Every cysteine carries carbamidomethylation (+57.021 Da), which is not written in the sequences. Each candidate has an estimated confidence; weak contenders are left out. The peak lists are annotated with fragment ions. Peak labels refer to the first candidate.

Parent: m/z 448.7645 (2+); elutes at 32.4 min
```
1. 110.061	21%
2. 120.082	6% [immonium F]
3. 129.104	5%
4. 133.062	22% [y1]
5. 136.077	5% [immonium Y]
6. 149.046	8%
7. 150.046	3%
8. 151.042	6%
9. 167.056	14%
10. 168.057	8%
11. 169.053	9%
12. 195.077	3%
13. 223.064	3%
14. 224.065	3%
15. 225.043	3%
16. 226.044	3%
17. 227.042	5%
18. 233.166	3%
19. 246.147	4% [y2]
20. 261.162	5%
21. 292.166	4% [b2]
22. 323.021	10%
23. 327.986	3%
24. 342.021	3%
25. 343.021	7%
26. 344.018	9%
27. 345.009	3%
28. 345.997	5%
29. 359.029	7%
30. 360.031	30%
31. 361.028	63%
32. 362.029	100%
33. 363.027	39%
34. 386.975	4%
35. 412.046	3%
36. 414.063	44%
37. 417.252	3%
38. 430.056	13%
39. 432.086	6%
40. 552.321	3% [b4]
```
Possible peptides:
1. YKFIVLN: 0.50

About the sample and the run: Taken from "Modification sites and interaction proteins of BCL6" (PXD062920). Sample species: Homo sapiens. Proteins were digested with trypsin. MS/MS on Orbitrap Fusion Lumos, fragmentation by HCD.